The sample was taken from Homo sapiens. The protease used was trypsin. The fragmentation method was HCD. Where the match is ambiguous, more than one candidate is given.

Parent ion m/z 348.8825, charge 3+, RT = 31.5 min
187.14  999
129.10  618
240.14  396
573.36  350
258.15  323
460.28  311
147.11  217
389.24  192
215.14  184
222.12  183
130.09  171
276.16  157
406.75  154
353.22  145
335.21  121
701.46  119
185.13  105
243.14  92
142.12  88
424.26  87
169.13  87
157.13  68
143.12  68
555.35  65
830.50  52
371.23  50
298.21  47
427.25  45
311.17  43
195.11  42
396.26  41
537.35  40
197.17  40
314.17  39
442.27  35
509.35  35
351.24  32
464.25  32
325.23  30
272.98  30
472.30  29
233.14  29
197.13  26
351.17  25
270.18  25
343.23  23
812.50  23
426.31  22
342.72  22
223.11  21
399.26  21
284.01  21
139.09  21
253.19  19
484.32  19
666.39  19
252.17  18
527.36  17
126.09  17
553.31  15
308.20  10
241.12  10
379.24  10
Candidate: TIEKLALEK
Reliability: secure, 99%
Also possible: -
PTMs: none
Monoisotopic mass: 1043.6227 Da
Mass error: +2.9 ppm
Explained intensity: 71%
Backbone bonds with an ion: 8 of 8
Protein's organism: Homo sapiens
Residues the ladder does not order: none
Peak assignments: 129.10 [y1-H2O], 130.09 [y1-NH3], 147.11 [y1], 157.13 [int(LA-CO)], 185.13 [int(LA)], 187.14 [a2], 197.13 [b2-H2O], 215.14 [b2], 243.14 [int(IE)], 258.15 [y2-H2O], 276.16 [y2], 298.21 [int(LAL)], 314.17 [int(ALE)], 342.72 [y6-NH3 2+], 351.24 [y6 2+], 371.23 [y3-H2O], 389.24 [y3], 406.75 [y7-H2O 2+], 426.31 [int(KLAL)], 427.25 [int(LALE)], 442.27 [y4-H2O], 460.28 [y4], 472.30 [y8 2+], 484.32 [int(IEKL)], 555.35 [y5-H2O], 573.36 [y5], 701.46 [y6], 812.50 [y7-H2O], 830.50 [y7]